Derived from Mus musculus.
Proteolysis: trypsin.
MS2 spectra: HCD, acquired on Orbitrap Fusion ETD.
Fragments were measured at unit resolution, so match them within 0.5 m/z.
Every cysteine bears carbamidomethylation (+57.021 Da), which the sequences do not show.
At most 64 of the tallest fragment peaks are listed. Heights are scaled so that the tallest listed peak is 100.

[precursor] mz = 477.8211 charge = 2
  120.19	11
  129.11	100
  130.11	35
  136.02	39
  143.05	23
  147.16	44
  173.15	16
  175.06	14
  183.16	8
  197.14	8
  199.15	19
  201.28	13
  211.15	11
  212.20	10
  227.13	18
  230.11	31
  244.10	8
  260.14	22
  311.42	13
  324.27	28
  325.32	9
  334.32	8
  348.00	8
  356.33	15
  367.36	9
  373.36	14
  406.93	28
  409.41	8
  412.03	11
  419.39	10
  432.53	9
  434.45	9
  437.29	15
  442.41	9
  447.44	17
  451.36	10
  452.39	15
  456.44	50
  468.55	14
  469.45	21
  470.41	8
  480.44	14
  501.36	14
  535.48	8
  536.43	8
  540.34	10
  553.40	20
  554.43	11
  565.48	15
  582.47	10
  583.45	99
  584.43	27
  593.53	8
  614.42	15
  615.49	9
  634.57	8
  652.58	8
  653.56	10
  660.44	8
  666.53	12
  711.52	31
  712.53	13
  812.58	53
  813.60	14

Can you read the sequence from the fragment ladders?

Precursor m/z 477.8211 at 2+ works out to 953.628 Da neutral mass.

y ions: C-terminus first, starting mass water plus a proton (19.018):
y1 147.16: +128.14 = K/Q
y2 260.14: +112.98 = L/I
y3 373.36: +113.22 = L/I
y5 583.45: +210.09 = possibly L/I + P (order not shown)
y6 711.52: +128.07 = K/Q
y7 812.58: +101.06 = T
MH+ exceeds the last y ion by 142.05, corresponding to possibly A + A

In the b series, reading runs from the N-terminus and begins at a proton (1.007):
b 143.05: +142.04 = possibly A + A
b 244.10: +101.05 = T
b 582.47: +338.37 = residues not identified by this step
Delta mass, final b ion to full peptide (MH+ minus water): 354.15 = residues not identified by this step

These singly charged ions give only part of the sequence: [gap 142.04]T(K/Q)[gap 210.09]LL(K/Q). I and L are not distinguished.

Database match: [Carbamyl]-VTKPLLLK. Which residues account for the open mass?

Gap 142.04 -> [Carbamyl]-V (142.074)
Gap 210.09 -> PL (210.137)
Peptide mass: 953.627 Da (calculated).

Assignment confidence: fairly confident, 90%
Labelled peaks:
ion	m/z
y1-H2O	129.11
b1	143.05
y1	147.16
b2	244.10
y2	260.14
y6²⁺ or y3-NH3	356.33
y3	373.36
y7²⁺	406.93
b4-H2O	451.36
b5	582.47
y5	583.45
y5+i	584.43
y6	711.52
y6+i	712.53
y7	812.58
y7+i	813.60